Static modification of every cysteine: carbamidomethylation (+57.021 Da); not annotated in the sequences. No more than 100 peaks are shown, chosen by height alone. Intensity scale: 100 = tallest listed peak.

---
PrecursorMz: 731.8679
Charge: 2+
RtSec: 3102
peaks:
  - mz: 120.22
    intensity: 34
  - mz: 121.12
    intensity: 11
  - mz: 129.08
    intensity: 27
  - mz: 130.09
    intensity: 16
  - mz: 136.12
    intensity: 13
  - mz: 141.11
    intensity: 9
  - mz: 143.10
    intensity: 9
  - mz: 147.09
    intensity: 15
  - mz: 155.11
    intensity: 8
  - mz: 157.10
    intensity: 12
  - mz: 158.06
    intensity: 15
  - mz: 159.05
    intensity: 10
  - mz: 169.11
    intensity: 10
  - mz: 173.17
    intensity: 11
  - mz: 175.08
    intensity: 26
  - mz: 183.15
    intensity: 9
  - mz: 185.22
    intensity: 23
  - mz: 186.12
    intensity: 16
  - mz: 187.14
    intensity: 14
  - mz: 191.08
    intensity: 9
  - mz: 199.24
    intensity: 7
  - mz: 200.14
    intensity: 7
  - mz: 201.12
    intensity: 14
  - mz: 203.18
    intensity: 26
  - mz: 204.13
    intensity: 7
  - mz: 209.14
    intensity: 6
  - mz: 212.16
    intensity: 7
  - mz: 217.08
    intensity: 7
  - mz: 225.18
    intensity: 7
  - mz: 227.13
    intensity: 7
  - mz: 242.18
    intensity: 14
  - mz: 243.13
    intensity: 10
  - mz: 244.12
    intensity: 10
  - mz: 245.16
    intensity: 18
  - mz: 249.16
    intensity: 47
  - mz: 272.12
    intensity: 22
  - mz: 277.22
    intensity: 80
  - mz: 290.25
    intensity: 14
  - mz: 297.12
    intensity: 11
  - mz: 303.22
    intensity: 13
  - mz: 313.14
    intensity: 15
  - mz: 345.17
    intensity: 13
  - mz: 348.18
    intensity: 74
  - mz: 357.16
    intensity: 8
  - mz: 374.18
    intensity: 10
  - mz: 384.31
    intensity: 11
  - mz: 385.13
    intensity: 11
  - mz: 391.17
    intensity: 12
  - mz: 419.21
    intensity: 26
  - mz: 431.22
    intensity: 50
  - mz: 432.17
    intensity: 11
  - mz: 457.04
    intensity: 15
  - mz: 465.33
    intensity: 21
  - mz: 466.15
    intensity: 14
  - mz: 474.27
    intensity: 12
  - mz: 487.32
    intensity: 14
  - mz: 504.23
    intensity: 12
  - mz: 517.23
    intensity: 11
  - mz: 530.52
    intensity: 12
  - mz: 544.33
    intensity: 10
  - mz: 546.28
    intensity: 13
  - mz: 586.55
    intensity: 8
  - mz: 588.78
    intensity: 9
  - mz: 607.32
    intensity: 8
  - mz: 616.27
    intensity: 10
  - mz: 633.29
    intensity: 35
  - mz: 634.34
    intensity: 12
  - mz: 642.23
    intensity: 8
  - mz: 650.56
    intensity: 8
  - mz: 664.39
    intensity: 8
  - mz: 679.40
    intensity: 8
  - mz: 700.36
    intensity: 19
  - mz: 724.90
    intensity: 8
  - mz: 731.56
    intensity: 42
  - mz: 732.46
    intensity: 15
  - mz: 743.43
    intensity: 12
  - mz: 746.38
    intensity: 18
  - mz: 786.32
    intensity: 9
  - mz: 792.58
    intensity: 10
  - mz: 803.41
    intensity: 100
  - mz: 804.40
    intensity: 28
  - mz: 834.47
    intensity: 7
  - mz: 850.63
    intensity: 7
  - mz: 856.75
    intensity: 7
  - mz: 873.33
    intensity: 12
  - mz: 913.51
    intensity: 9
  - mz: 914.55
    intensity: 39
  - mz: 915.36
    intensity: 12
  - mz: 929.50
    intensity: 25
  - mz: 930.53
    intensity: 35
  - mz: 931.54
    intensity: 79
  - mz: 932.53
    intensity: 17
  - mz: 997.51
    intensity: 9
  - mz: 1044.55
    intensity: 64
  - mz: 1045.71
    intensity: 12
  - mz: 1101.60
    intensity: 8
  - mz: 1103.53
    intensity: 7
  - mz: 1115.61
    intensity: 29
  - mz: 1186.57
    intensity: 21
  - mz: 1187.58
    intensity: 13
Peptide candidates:
* FEAALQGLSDQQR (confidence 0.99)
Modified residues: none
Calculated mass: 1461.7212 Da
Matched intensity: 47%
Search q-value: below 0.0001
From protein: Linear gramicidin synthetase subunit D (mps2, Q3L891)
Neutral mass: 1461.721 Da
Assigned peaks: {"157.10": "y1-18", "158.06": "y1-17", "175.08": "y1", "249.16": "a2", "277.22": "b2", "303.22": "y2", "348.18": "b3", "391.17": "a4", "419.21": "b4", "431.22": "y3", "432.17": "y3 13C", "504.23": "a5", "546.28": "y4", "616.27": "y5-17", "633.29": "y5", "634.34": "y5 13C", "700.36": "b7-17", "746.38": "y6", "803.41": "y7", "804.40": "y7 13C", "931.54": "y8", "932.53": "y8 13C", "1044.55": "y9", "1045.71": "y9 13C", "1115.61": "y10", "1186.57": "y11", "1187.58": "y11 13C"}

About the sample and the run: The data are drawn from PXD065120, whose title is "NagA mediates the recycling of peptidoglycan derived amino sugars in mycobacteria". Origin (species): Mycolicibacterium smegmatis. Digestion enzyme: trypsin. Spectrometer: Orbitrap Fusion. The fragment scans are low resolution (about ±0.5 m/z).